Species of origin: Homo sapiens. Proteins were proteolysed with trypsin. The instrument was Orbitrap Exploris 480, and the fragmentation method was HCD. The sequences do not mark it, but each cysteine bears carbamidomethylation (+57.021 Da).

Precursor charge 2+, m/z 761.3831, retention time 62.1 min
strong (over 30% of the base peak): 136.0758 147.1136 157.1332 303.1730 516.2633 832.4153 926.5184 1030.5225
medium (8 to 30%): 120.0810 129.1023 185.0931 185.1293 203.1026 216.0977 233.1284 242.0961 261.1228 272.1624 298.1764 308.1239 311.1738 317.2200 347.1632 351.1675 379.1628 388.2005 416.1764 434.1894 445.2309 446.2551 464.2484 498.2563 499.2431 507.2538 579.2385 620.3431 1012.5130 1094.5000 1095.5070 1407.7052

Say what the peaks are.
y9 (1030.5225), immonium Y (136.0758), y7 (832.4153), a2 (157.1332), y1 (147.1136), b2 (185.1293), int. ASGY (379.1628), b4-H2O (311.1738), y5 (620.3431), int. SGY (308.1239), y4 (507.2538), int. ASG (216.0977), y9-H2O (1012.5130), y1-H2O (129.1023), b3 (272.1624), int. YP (261.1228), int. YP-CO (233.1284)

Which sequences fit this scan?
IASGYPTPDISWSK
How sure: firm, 99%